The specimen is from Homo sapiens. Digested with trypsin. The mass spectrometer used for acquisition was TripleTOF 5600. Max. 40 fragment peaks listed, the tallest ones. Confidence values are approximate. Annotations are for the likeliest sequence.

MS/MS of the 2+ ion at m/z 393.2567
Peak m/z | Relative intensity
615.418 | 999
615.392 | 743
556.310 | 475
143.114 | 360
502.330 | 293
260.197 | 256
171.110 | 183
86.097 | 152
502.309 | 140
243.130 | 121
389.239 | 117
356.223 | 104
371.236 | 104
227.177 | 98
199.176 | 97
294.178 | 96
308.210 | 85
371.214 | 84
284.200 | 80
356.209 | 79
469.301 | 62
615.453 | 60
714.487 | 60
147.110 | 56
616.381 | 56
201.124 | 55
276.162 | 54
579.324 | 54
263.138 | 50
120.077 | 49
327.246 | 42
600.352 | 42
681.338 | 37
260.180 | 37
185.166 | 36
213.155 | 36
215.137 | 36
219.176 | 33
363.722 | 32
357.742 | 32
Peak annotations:
615.418	y5
502.330	y4
260.197	y2
171.110	b2
86.097	imm(L/I)
389.239	y3
356.223	internal ILE
371.236	y3-H2O
227.177	internal IL
308.210	y5++
284.200	b3
469.301	internal ILEL
714.487	y6
147.110	y1
357.742	y6++
Proposed peptide: AVILELK
Certainty: 99%
Modifications: none | Precursor error: -8.9 ppm | Share of listed intensity explained: 48% | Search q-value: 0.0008 | Source protein: Thimet oligopeptidase (THOP1, P52888) | Location: 311-317 | Measured neutral mass: 784.499 Da | Order taken from the database: none